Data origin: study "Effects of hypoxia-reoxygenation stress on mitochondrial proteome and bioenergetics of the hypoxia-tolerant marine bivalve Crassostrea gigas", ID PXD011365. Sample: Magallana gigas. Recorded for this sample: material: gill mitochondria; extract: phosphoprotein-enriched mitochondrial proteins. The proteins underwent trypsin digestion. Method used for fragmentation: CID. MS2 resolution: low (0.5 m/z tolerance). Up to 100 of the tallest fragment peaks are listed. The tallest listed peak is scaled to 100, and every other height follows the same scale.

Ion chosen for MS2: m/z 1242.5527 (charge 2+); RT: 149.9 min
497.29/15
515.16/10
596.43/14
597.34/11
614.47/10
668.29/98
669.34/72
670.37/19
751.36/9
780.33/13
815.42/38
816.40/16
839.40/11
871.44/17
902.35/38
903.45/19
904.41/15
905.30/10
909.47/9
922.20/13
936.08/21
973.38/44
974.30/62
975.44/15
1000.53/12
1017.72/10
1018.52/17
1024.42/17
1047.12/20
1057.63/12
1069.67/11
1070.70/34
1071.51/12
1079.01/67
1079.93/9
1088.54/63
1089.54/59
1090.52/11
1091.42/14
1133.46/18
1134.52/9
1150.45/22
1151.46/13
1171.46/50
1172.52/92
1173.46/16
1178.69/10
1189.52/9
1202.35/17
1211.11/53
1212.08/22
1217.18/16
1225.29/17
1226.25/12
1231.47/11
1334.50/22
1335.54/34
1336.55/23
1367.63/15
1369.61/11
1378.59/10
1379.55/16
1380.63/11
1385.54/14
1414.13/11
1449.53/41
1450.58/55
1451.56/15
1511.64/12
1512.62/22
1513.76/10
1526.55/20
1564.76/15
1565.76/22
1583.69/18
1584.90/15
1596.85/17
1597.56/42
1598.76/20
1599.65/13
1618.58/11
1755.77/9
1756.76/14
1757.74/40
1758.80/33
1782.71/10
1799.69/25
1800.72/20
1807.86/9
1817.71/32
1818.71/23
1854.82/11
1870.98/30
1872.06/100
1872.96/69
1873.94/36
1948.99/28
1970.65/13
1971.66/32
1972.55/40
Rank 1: AGTVWVNC(cam)FDVFDASM(ox)PFGGYK (prob. 99%)
Modified residues: carbamidomethylation on C8 and oxidation on M16 | Molecular formula: C114H158N26O33S2 | Theoretical neutral mass: 2483.0926 Da | Neutral mass: 2483.091 Da
Fragment assignments: 668.29: y6+, 815.42: y7+, 902.35: y8+, 973.38: y9+, 1088.54: y10+, 1334.50: y12+, 1449.53: y13+, 1756.76: y15+, 936.08: y16++, 1178.69: y20++, 515.16: b5+, 1150.45: b10+, 1511.64: b13+, 497.29: b5-H2O+, 1133.46: b10-NH3+, 1231.47: b11-H2O+, 1378.59: b12-H2O+, 1379.55: b12-NH3+, 1799.69: b16-NH3+, 816.40: y7+ M+1, 903.45: y8+ M+1, 1134.52: b10-NH3+ M+1, 1151.46: b10+ M+1, 1380.63: b12-NH3+ M+1, 1800.72: b16-NH3+ M+1